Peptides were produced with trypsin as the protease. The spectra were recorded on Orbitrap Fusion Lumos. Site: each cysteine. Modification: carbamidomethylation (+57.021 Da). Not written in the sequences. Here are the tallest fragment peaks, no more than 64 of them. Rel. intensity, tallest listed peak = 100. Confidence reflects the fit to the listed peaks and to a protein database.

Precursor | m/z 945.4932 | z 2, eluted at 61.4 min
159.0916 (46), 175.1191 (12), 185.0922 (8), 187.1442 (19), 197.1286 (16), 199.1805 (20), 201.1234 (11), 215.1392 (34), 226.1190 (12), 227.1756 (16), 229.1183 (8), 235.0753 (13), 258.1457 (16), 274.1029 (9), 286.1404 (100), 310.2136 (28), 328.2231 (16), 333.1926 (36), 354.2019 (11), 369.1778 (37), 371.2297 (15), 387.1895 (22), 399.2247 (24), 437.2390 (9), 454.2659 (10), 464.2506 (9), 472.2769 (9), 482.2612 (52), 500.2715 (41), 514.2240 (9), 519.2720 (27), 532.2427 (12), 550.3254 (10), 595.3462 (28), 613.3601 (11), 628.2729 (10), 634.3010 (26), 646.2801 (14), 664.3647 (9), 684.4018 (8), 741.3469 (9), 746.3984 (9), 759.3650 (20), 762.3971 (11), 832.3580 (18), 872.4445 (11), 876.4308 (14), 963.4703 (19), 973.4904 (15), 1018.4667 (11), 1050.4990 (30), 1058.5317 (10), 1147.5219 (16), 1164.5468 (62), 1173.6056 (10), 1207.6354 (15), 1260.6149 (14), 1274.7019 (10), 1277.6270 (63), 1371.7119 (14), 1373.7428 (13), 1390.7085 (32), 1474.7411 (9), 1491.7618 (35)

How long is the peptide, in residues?
16 residues long.

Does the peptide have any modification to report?
No modification to report.

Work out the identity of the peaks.
333.1926 = y2 +WK, 519.2720 = y3 +W, 634.3010 = y4 +D, 762.3971 = y5 +K, 876.4308 = y6 +N, 963.4703 = y7 +S, 1050.4990 = y8 +S, 1164.5468 = y9 +N, 1277.6270 = y10 +L, 1390.7085 = y11 +L, 1491.7618 = y12 +T, 286.1404 = b3 +GDI, 399.2247 = b4 +L, 500.2715 = b5 +T, 613.3601 = b6 +L, 1371.7119 = b13, 872.4445 = b15 2+ +WW, 1147.5219 = y9-NH3, 1260.6149 = y10-NH3, 1474.7411 = y12-NH3, 482.2612 = b5-H2O, 595.3462 = b6-H2O, 258.1457 = a3, 371.2297 = a4, 472.2769 = a5, 187.1442 = internal-LT-CO, 197.1286 = internal-LT-H2O, 199.1805 = internal-IL-CO, 201.1234 = internal-DI-CO, 215.1392 = internal-LT, 227.1756 = internal-IL, 229.1183 = internal-DI, 310.2136 = internal-ILT-H2O, 328.2231 = internal-ILT, 159.0916 = Imm-W

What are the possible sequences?
GDILTLLNSSNKDWWK (99%)